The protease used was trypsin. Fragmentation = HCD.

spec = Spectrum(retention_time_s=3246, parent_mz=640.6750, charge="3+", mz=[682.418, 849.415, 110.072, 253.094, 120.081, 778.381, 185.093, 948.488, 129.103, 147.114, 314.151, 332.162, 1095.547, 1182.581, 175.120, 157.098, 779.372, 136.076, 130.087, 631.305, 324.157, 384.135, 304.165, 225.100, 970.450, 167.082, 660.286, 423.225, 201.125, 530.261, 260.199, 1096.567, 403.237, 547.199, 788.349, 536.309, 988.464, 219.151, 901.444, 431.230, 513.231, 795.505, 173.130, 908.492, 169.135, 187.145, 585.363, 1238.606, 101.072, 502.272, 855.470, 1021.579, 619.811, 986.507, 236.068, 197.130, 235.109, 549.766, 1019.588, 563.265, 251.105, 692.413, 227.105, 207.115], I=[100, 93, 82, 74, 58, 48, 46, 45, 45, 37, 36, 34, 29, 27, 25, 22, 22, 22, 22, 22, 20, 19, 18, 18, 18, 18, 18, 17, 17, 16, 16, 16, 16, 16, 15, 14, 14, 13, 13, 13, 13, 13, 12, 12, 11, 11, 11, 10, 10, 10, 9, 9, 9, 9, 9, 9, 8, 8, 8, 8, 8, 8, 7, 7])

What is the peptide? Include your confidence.
DHMYLQLSHLPPEVLK - 99%

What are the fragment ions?
y1 147.114
y2 260.199
y5 585.363
y6 682.418
y7 795.505
y9 1019.588
b2 253.094
b3 384.135
b4 547.199
b5 660.286
b6 788.349
b8 988.464
b9^2 563.265
b10 1238.606
b10^2 619.811
y1-H2O 129.103
y1-NH3 130.087
b8-H2O 970.450
a2 225.100
internal PPE 324.157
internal PPEV 423.225
internal PPEVL 536.309
immonium Q 101.072
immonium H 110.072
immonium Y 136.076

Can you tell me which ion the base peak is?
You are looking at y6 at m/z 682.418, which corresponds to the last 6 residues (PPEVLK), charge 1+.

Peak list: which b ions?
b2, b3, b4, b5, b6, b8, b9 and b10.

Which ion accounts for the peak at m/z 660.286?
For m/z 660.286, the assignment is b5: the first 5 residues (DHMYL), charge 1+.

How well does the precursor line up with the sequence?
The error is +2.9 ppm, given a calculated m/z of 640.6731.